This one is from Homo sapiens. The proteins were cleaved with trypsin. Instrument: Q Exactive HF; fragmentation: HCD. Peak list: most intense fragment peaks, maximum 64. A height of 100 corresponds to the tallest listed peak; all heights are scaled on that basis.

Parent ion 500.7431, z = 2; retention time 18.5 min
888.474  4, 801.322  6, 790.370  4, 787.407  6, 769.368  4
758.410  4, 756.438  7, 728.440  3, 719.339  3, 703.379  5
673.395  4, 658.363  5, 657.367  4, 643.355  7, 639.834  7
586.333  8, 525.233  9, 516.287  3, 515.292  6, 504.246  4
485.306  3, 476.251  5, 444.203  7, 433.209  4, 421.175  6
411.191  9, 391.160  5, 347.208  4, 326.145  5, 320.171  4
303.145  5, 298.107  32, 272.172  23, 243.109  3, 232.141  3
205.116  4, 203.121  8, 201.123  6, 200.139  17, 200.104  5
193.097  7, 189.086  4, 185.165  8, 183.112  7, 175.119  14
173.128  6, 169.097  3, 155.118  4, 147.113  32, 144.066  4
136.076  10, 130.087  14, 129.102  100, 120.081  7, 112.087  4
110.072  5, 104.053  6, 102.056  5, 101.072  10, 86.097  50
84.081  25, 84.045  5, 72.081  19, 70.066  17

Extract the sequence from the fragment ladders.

The precursor has m/z 500.7431 and charge 2+, which gives a neutral mass of 999.472 Da.

Starting from water plus a proton (19.018), the y series reads from the C-terminus:
y1 147.113: +128.095 = K
y2 298.107: +150.994 = C(+47.98)
y3 411.191: +113.084 = L/I
y4 525.233: +114.042 = N
What is left from the last y ion to MH+: 475.25 = residues left unassigned

The b ladder begins at 1.007 (a proton) and is read from the N-terminus:
b2 200.139: +199.132 = tentatively A + K, order unknown
b3 347.208: +147.069 = F
b4 476.251: +129.043 = E
b6 703.379: +227.128 = tentatively A + R, or L/I + N, or Q + V, order unknown
From the end of the b ladder to the whole peptide (MH+, less water): 279.09 = residues left unassigned

Partial sequence: [gap 199.132]FENLC[+47.9847]K. Any L could be I.

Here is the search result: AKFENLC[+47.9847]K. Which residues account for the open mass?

The gap of 199.132 is AK, calculated 199.132.
Its calculated mass is 999.470 Da, and the precursor gives 999.472.

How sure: strong
Peak annotations: y1-H2O (129.10), immonium L/I (86.10), y1 (147.11), y2 (298.11), immonium K-NH3 (84.08), b2 (200.14), y1-NH3 (130.09), y3 (411.19), y4 (525.23), immonium F (120.08), b2-NH3 (183.11), internal FEN (391.16), immonium E (102.06), b4 (476.25), b6 (703.38), immonium E-H2O (84.05), b3 (347.21), internal FENL (504.25)